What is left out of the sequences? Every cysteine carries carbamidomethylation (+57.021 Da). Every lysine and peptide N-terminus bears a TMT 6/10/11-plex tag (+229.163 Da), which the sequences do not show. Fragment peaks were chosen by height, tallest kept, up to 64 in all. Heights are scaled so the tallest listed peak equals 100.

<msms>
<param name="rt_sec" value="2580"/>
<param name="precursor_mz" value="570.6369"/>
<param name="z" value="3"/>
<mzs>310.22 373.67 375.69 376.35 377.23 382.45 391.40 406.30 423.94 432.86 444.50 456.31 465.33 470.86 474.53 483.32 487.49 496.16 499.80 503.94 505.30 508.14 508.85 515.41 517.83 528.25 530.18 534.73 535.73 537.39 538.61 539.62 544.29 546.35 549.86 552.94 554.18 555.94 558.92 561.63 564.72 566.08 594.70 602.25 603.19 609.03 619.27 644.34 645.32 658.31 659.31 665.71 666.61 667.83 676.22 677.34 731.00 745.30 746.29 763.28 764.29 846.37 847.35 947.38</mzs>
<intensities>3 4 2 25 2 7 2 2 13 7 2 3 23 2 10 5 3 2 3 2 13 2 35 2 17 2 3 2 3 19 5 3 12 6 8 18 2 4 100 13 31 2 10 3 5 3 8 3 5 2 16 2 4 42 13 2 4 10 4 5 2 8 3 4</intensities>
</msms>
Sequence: ESEGLTTSGNEK
Certainty: firm, 99%
Calculated monoisotopic mass: 1708.8885 Da
Precursor error: +0.2 ppm
Matched intensity: 51%
Species: Mus musculus
Neutral mass: 1708.889 Da
Order not fixed by the main ion series: E1-L5
Peak labels: 376.35 is y1 +K | 505.30 is y2 +E | 619.27 is y3 +N | 676.22 is y4 +G | 763.28 is y5 +S | 432.86 is y6++ +T | 483.32 is y7++ +T | 745.30 is b5 | 846.37 is b6 +T | 947.38 is b7 +T | 517.83 is b8++ +S | 667.83 is b11++ +GNE | 465.33 is b7-H2O++ | 508.85 is b8-H2O++ | 537.39 is b9-H2O++ | 423.94 is b6++ or y6-H2O++ | 474.53 is b7++ or y7-H2O++ | 564.72 is p-H2O+++ | 377.23 is y1 M+1 | 677.34 is y4 M+1 | 764.29 is y5 M+1 | 847.35 is b6 M+1

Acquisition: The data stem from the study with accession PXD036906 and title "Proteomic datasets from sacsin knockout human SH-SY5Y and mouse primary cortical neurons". Source organism: Mus musculus. The sample was digested using trypsin. Fragmentation technique: CID. The fragment scans are low resolution (about ±0.5 m/z).